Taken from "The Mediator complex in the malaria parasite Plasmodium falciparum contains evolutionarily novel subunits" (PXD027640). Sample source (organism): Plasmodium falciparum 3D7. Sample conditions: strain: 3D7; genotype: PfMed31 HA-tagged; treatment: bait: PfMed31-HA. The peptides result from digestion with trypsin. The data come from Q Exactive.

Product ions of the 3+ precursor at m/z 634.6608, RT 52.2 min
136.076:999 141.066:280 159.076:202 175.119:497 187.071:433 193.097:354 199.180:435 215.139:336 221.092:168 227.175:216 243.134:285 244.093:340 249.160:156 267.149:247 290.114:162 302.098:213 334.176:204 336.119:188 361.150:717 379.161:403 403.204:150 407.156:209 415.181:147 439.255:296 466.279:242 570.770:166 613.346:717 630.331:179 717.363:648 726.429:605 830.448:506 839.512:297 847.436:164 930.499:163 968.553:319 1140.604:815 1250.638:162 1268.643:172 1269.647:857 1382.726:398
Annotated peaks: 136.08 immonium Y, 159.08 a2, 175.12 y1, 187.07 b2, 193.10 internal GY-CO, 199.18 internal II-CO, 215.14 internal IE-CO, 221.09 internal GY, 227.18 internal II, 243.13 internal IE, 244.09 b3, 302.10 internal EGD, 334.18 internal GYI, 336.12 internal DGY, 379.16 a4, 407.16 b4, 415.18 internal IEGD, 466.28 y3, 613.35 y4, 726.43 y5, 839.51 y6, 968.55 y7, 1140.60 y9, 1269.65 y10, 1382.73 y11
Proposed peptide: ADGYIIEGDELLFYKR
Assignment confidence: 99%
Mods: none; Precursor mass error: +1.8 ppm; Intensity explained: 70%; Bonds covered: 12 of 15; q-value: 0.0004; Species: Plasmodium falciparum